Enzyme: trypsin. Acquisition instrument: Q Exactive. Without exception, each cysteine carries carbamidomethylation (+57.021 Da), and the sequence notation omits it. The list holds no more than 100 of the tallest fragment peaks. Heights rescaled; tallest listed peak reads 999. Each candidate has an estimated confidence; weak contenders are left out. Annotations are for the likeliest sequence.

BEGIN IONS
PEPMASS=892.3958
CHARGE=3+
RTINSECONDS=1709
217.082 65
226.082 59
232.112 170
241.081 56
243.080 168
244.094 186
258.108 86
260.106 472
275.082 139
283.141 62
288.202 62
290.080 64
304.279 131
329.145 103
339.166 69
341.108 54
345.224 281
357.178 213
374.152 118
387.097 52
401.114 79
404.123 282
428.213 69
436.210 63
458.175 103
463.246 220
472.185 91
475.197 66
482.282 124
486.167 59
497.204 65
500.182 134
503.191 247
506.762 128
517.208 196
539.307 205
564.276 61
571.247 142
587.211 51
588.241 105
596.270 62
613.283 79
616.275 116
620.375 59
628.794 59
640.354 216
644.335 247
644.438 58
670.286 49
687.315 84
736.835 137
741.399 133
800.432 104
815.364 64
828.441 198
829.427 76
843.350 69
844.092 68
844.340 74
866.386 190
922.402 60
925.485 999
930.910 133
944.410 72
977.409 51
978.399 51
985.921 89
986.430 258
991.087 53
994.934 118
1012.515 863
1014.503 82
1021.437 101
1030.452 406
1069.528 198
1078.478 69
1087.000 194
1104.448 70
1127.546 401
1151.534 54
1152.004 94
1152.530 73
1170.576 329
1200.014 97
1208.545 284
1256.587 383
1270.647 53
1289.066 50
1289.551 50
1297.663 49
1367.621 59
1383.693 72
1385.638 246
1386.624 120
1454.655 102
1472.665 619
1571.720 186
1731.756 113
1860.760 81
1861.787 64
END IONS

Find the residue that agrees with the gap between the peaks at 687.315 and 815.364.
The step is 128.049; glutamine (Q) has residue mass 128.059 and matches it.

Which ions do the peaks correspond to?
288.202 y2 +LR, 345.224 y3 +G, 482.282 y4 +H, 539.307 y5 +G, 640.354 y6 +T, 741.399 y7 +T, 828.441 y8 +S, 925.485 y9 +P, 463.246 y9^2+, 1012.515 y10 +S, 506.762 y10^2+, 1127.546 y11 +D, 564.276 y11^2+, 1256.587 y12 +E, 628.794 y12^2+, 1385.638 y13 +E, 1472.665 y14 +S, 736.835 y14^2+, 1571.720 y15 +V, 1731.756 y16 +C, 866.386 y16^2+, 930.910 y17^2+ +E, 994.934 y18^2+ +Q, 1030.452 y19^2+ +A, 1087.000 y20^2+ +L, 1151.534 y21^2+ +E, 1208.545 y22^2+ +N, 260.106 b2 +VC, 374.152 b3 +N, 503.191 b4 +E, 616.275 b5 +L, 687.315 b6 +A, 815.364 b7 +Q, 944.410 b8 +E, 1104.448 b9 +C, 1367.621 y13-18, 1454.655 y14-18, 922.402 y17-17^2+, 985.921 y18-18^2+, 986.430 y18-17^2+, 1021.437 y19-18^2+, 1078.478 y20-17^2+, 1200.014 y22-17^2+, 486.167 b4-17, 670.286 b6-17, 232.112 a2, 475.197 a4, 217.082 SE internal, 226.082 NE-18 internal, 244.094 NE internal, 258.108 QE internal, 275.082 CN internal, 290.080 EC internal, 329.145 AQE internal, 339.166 NEL-18 internal, 357.178 NEL internal, 404.123 CNE internal, 428.213 NELA internal, 517.208 CNEL internal

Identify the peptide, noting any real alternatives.
VCNELAQECVSEEDSPSTTGHGLR
Estimated confidence: 0.99

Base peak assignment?
The signal at m/z 925.485 is annotated y9: the last 9 residues (PSTTGHGLR), charge 1+.

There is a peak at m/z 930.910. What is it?
That peak, m/z 930.910, is y17^2+: the last 17 residues (ECVSEEDSPSTTGHGLR), charge 2+.

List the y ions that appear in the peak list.
y2, y3, y4, y5, y6, y7, y8, y9, y10, y11, y12, y13, y14, y15, y16, y17, y18, y19, y20, y21 and y22.